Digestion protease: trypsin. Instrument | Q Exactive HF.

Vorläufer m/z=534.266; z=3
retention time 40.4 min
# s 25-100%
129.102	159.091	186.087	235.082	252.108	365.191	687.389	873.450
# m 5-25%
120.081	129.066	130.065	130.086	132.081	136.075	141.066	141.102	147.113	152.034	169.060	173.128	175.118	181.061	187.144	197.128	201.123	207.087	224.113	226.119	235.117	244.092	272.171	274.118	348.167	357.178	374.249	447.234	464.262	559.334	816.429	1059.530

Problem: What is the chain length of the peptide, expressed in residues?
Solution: Residue count: 15.

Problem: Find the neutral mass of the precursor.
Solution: Multiplying (m/z − 1.00728) by 3 gives a neutral mass of 1599.776 Da.

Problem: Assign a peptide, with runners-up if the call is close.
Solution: GQLQDWGEGAANRAK (99%)

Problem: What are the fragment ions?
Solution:
129.102	y(1)-18
159.091	Imm-W
186.087	b(2)
687.389	y(7)
873.450	y(9)
169.060	b(2)-17
559.334	y(5)
816.429	y(8)
147.113	y(1)
201.123	y(2)-17
244.092	internal GEG
374.249	y(3)
130.086	y(1)-17
1059.530	y(10)
357.178	internal LQD

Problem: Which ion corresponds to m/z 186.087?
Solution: m/z 186.087 represents b(2), namely the first 2 residues (GQ), charge 1+.

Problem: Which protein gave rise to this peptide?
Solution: CsbD-like domain-containing protein (ALT_1383, A0AAN4PCR3, Aspergillus lentulus), residues 125 to 139; the same sequence is also encoded elsewhere (other genes: 1).

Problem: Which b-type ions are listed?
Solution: b2.

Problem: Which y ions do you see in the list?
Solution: y1, y3, y5, y7, y8, y9 and y10.